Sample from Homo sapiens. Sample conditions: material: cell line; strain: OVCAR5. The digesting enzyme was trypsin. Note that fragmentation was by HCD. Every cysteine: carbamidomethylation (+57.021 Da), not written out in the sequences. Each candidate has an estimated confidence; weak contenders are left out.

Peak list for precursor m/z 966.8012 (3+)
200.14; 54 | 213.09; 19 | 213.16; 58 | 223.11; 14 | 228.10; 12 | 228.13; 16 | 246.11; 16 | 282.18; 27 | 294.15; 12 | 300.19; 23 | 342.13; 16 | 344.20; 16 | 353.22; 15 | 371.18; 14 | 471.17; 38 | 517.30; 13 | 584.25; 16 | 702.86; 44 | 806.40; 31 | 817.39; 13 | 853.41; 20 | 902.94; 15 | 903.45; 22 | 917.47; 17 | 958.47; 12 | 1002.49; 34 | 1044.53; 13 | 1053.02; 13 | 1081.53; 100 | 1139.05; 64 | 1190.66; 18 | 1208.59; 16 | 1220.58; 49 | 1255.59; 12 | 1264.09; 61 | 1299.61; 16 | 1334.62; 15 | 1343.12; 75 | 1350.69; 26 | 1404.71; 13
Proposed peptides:
  LVSASYDGTAQVWDALREEPLCNFR via the M+1 peak [0.90]
Formula: C127H193N35O41S | Explained intensity: 77% | Bonds covered: 12 of 24 | Source protein: Gem-associated protein 5 (GEMIN5, Q8TEQ6) | Protein's organism: Homo sapiens | Observed mass: 2897.382 Da (M+1 peak) | Residues the ladder does not order: L1-V2, S5-Y6, A10-Q11, W13-D14, A15-L16, R17-E19, P20-R25
Peak labels: int QV-CO at 200.14, b2 at 213.16, int SAS-H2O at 228.10, int QV at 228.13, int SAS at 246.11, b3-H2O at 282.18, b3 at 300.19, b4-H2O at 353.22, int PLC at 371.18, y11++ at 702.86, y6 at 806.40, y13++ at 853.41, y14++ at 902.94, y14++ isotope at 903.45, y15-NH3++ at 958.47, y16++ at 1002.49, y17++ at 1053.02, y18++ at 1081.53, y19++ at 1139.05, y9 at 1220.58, y21-NH3++ at 1255.59, y21++ at 1264.09, y22++ at 1299.61, y23-NH3++ at 1334.62, y23++ at 1343.12, y11 at 1404.71